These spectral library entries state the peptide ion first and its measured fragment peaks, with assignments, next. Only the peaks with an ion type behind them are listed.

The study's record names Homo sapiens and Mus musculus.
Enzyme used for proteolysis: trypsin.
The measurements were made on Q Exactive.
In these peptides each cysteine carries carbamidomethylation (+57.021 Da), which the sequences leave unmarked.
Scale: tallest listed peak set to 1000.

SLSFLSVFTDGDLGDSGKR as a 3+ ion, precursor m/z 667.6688
1) 173.128 <1000> <a2>
2) 201.123 <363> <b2>
3) 1267.588 <311> <y12>
4) 1120.519 <294> <y11>
5) 634.297 <253> <y12^2>
6) 904.445 <226> <y9>
7) 417.212 <218> <b4-H2O>
8) 1019.471 <212> <y10>
9) 727.347 <210> <y14^2>
10) 235.107 <198> <internal-SF>
11) 619.314 <184> <y6>
12) 732.398 <174> <y7>
13) 207.112 <173> <internal-SF-CO>
14) 447.266 <171> <y4>
15) 270.144 <153> <b3-H2O>
16) 783.889 <127> <y15^2>
17) 288.154 <112> <b3>
18) 348.190 <110> <internal-LSF>
19) 900.939 <110> <y17^2>
20) 560.763 <99> <y11^2>
21) 159.112 <96> <internal-SV-CO>
22) 175.118 <94> <y1>
23) 435.222 <86> <b4>
24) 683.831 <81> <y13^2>
25) 187.107 <77> <internal-SV>
26) 1453.687 <74> <y14>
27) 330.180 <70> <internal-LSF-H2O>
28) 847.425 <53> <y8>
29) 1366.655 <52> <y13>
30) 221.127 <45> <internal-FT-CO>
31) 233.164 <42> <internal-FL-CO>
32) 625.293 <42> <y12-H2O^2>
33) 249.122 <41> <internal-FT>
34) 718.343 <40> <y14-H2O^2>
35) 857.425 <39> <y16^2>
36) 452.725 <38> <y9^2>
37) 219.149 <37> <internal-VF-CO>
38) 261.159 <37> <internal-FL>
39) 334.175 <36> <internal-SVF>
40) 510.239 <34> <y10^2>
41) 562.292 <34> <y5>
42) 1249.577 <31> <y12-H2O>
43) 530.296 <27> <b5-H2O>
44) 360.233 <24> <y3>
45) 364.148 <24> <internal-FTD>
46) 247.143 <24> <internal-VF>
47) 1102.509 <24> <y11-H2O>
Confidence in the match: very high

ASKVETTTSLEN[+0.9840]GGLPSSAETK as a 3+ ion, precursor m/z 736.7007
1) 719.356 <1000> <y7>
2) 360.181 <241> <y7^2>
3) 946.483 <221> <y10>
4) 1061.509 <196> <y11>
5) 889.462 <95> <y9>
6) 472.202 <94> <internal-PSSAE>
7) 887.446 <93> <b9-H2O>
8) 1190.552 <86> <y12>
9) 622.304 <77> <y6>
10) 1376.654 <76> <b14>
11) 905.457 <72> <b9>
12) 444.223 <64> <b9-H2O^2>
13) 248.160 <63> <y2>
14) 535.272 <59> <y5>
15) 515.281 <58> <b5>
16) 701.346 <57> <y7-H2O>
17) 832.441 <56> <y8>
18) 173.128 <49> <internal-SL-CO>
19) 230.077 <48> <internal-N[+0.9840]GG>
20) 1018.538 <43> <b10>
21) 616.328 <38> <b6>
22) 201.123 <37> <internal-SL>
23) 386.240 <36> <b4>
24) 818.423 <35> <b8>
25) 448.242 <32> <y4>
26) 717.379 <32> <b7>
27) 343.159 <29> <internal-N[+0.9840]GGL>
28) 1000.528 <29> <b10-H2O>
29) 1172.540 <28> <y12-H2O>
30) 358.161 <28> <internal-LEN[+0.9840]>
31) 377.202 <28> <y3>
32) 800.411 <28> <b8-H2O>
33) 185.092 <27> <internal-PS>
34) 573.249 <27> <internal-PSSAET>
35) 1147.583 <27> <b11>
36) 216.134 <25> <internal-SK>
37) 243.133 <25> <internal-LE>
38) 359.195 <25> <b7^2>
39) 1489.743 <25> <b15>
40) 1358.651 <24> <b14-H2O>
41) 203.103 <24> <internal-TT>
42) 699.368 <23> <b7-H2O>
43) 330.165 <21> <internal-VET>
44) 287.172 <20> <b3>
45) 272.122 <19> <internal-PSS>
46) 445.191 <18> <internal-SLEN[+0.9840]>
47) 159.077 <18> <b2>
48) 245.077 <18> <internal-EN[+0.9840]>
49) 598.320 <18> <b6-H2O>
50) 679.824 <17> <b14-H2O^2>
51) 368.229 <17> <b4-H2O>
52) 500.768 <16> <b10-H2O^2>
Confidence in the match: very high

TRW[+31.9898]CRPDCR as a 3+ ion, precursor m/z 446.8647
1) 335.149 <1000> <y2>
2) 432.183 <565> <y6^2>
3) 241.129 <312> <b2-NH3>
4) 440.859 <303> <precursor-H2O^3>
5) 547.228 <294> <y4>
6) 112.087 <179> <immonium R-NH3>
7) 258.155 <171> <b2>
8) 502.721 <167> <b7^2>
9) 175.119 <162> <y1>
10) 529.218 <126> <y4-H2O>
11) 493.716 <114> <b7-H2O^2>
12) 274.117 <83> <y4^2>
13) 133.042 <60> <immonium C(cam)>
14) 318.120 <59> <y2-NH3>
15) 450.174 <53> <y3>
16) 532.709 <53> <y7-NH3^2>
17) 846.327 <49> <y6-NH3>
18) 158.092 <41> <y1-NH3>
19) 387.678 <39> <b5-H2O^2>
20) 582.740 <37> <b8^2>
21) 541.217 <37> <y7^2>
Confidence in the match: high